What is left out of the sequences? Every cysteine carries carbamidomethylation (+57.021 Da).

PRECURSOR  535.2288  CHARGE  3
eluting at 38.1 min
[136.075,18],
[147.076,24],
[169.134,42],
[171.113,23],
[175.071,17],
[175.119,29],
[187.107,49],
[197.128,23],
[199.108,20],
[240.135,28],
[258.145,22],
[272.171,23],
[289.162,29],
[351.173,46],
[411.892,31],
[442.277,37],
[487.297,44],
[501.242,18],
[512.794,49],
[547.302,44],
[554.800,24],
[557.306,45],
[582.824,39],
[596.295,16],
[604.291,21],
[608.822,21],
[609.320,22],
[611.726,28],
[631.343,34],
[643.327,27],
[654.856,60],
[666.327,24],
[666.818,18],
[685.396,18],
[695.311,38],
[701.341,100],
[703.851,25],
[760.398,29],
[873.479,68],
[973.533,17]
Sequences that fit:
#1 SSS(ph)AS(ph)PELKDGLPR [80%]
Observed mass: 1602.665 Da
Labelled peaks: y1 = 175.119; y2 = 272.171; y4 = 442.277; y5 = 557.306; y6 = 685.396; y9++ = 512.794; y10++ = 596.295; b2 = 175.071; y10-H3PO4++ = 547.302; y11-H3PO4++ = 582.824; y12-H3PO4++ = 666.327; a2 = 147.076

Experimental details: Taxon: Mus musculus. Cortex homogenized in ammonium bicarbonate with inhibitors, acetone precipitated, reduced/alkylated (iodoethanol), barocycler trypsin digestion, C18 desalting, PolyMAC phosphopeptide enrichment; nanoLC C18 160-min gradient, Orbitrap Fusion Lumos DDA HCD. Sample details: strain: C57; material: sensorimotor cortex homogenate; treatment: monomeric alpha-synuclein (control); time: 3 months post-injection; extract: phosphopeptide enrichment (PolyMAC). The protease here was trypsin. MS instrument: Orbitrap Fusion Lumos | fragmentation: HCD.